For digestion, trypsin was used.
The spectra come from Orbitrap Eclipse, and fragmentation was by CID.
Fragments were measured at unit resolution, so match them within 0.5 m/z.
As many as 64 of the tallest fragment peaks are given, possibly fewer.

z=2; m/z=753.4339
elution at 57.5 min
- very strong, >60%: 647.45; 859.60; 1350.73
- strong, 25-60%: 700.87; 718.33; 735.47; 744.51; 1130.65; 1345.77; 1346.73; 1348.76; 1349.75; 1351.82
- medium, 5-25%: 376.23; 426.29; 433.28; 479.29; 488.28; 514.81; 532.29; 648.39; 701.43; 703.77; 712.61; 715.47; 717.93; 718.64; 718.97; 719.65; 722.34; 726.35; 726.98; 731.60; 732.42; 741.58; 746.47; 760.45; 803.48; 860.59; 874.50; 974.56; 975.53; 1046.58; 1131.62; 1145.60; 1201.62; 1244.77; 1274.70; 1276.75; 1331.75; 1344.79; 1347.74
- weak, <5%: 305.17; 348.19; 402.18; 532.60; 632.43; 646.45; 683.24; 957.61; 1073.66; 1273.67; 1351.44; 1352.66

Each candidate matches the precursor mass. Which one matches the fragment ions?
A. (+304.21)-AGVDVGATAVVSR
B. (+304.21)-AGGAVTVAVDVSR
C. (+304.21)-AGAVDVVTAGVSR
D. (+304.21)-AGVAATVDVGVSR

Answer A: (+304.21)-AGVDVGATAVVSR. The number of matched b and y ions is 18 for A, 9 for B, 8 for C and 12 for D.

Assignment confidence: 99%
Interpreted peaks:
348.19 a1
376.23 b1
433.28 b2
532.29 b3
632.43 y6
647.45 b4
648.39 b4+i
744.51 p-H2O²⁺
746.47 b5
760.45 y8
803.48 b6
859.60 y9
860.59 y9+i
874.50 b7
974.56 y10
1046.58 b9
1073.66 y11
1130.65 y12
1131.62 y12+i
1145.60 b10
1244.77 b11
1331.75 b12